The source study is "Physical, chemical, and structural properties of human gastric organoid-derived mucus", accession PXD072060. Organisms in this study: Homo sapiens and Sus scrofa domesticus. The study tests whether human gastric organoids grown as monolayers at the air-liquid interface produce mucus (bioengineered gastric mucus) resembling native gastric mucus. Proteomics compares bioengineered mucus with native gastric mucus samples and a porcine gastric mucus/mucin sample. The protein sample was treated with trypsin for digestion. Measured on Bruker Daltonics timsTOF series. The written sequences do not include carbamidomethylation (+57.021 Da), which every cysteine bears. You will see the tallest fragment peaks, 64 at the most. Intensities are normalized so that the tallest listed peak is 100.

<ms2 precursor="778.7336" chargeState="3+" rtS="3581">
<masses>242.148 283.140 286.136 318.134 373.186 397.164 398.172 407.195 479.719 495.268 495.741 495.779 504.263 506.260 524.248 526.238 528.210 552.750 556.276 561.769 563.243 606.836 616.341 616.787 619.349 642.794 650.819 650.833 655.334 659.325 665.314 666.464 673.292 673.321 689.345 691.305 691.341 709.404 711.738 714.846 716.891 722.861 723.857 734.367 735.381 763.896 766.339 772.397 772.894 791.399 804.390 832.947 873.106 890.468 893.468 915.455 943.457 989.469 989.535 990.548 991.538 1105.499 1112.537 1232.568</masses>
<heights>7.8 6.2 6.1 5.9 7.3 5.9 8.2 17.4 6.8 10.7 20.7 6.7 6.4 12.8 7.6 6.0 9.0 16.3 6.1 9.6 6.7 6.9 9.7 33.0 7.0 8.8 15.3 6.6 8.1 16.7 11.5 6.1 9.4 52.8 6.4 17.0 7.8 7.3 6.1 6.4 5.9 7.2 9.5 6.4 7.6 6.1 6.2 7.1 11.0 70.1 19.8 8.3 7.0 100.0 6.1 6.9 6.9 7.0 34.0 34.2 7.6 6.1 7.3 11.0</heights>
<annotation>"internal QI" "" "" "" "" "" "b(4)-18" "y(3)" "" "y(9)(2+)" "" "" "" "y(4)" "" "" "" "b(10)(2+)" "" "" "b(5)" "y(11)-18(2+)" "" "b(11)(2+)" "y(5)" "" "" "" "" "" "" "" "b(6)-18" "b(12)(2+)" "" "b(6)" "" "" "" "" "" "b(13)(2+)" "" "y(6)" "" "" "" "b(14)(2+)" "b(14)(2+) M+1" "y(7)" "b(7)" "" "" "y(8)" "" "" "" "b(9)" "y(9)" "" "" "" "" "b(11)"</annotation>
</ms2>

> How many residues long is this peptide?
21 residues.

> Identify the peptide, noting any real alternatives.
* DGDKFQINADQLVVGDLVEMK 0.99

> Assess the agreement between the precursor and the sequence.
The error is +9.3 ppm, given a calculated m/z of 778.7264.

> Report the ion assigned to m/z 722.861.
m/z 722.861 is assigned as b(13)(2+), that is, the first 13 residues (DGDKFQINADQLV), charge 2+.

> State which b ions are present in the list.
b5, b6, b7, b9, b10, b11, b12, b13 and b14.

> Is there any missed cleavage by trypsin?
1, C-terminal to K4.